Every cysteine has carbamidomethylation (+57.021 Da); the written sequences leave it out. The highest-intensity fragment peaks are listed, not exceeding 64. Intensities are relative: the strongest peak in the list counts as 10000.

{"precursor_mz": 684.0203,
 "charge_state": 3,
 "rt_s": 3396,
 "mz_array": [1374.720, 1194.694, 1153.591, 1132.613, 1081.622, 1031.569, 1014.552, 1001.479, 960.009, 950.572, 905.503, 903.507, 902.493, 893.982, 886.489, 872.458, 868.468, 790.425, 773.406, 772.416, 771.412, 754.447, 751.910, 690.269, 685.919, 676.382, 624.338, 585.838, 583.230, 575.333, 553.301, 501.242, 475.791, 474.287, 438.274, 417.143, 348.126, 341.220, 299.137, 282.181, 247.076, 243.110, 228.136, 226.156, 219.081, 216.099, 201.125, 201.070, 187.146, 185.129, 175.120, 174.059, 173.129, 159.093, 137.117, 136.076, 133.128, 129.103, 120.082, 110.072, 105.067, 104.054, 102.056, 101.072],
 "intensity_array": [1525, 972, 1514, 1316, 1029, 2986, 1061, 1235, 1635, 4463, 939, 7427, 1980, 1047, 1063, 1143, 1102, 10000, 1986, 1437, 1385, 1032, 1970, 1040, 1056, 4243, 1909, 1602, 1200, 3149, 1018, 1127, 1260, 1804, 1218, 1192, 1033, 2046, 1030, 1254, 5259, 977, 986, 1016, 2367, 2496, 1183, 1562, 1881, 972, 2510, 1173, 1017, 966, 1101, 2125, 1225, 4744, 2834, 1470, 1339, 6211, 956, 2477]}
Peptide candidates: {"MDTSIKNQTQLNTTWLR": "99%"}
Modified residues: none
Calculated mass: 2049.0313 Da
Matched intensity: 59%
Backbone bonds with an ion: 13 of 16
Protein match: Pseudouridylate synthase 7 homolog (PUS7, Q96PZ0)
Residues: 645-661
Taxon: Homo sapiens
Residues the ladder does not order: S4-I5, N7-Q8, W15-L16
Peak annotations:
imm Q 101.07
imm M 104.05
imm W 159.09
int(SI-CO) 173.13
y1 175.12
int(SI) 201.13
int(NT) 216.10
a2 219.08
int(LN) 228.14
int(NQ) 243.11
b2 247.08
b3 348.13
b4-H2O 417.14
y3 474.29
b9-H2O²⁺ 501.24
y4 575.33
y5 676.38
y12²⁺ 751.91
y6-H2O 772.42
y6-NH3 773.41
y6 790.43
y7-NH3 886.49
y15-NH3²⁺ 893.98
y15²⁺ 902.49
y7 903.51
y16²⁺ 960.01
b9-H2O 1001.48
y8 1031.57
y9 1132.61
y11 1374.72

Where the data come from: Sample organism: Homo sapiens. Protein digestion was performed with trypsin. Spectra were acquired by HCD fragmentation.